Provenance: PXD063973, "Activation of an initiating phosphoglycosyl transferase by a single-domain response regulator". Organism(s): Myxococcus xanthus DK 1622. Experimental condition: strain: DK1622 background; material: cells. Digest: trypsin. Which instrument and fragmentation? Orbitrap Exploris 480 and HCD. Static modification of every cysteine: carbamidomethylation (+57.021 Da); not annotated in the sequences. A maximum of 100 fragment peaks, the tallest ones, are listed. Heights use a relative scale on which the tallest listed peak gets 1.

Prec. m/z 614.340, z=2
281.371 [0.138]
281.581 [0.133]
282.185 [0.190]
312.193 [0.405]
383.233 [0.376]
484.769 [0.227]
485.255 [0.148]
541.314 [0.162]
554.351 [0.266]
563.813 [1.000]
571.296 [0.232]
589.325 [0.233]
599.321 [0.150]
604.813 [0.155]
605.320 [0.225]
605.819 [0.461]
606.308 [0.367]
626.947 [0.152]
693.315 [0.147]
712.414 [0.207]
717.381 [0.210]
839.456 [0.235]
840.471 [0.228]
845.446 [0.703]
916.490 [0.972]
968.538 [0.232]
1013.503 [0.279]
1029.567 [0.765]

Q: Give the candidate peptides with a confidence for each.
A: TPLAQQQQVSK
Match confidence: 0.99

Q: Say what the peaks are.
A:
312.193 b3
383.233 b4
563.813 y10++
589.325 y5
605.819 prec-NH3++
717.381 y6
845.446 y7
916.490 y8
1029.567 y9

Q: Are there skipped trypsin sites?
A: No missed sites.

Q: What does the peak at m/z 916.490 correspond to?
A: m/z 916.490 is assigned as y8, that is, the last 8 residues (AQQQQVSK), charge 1+.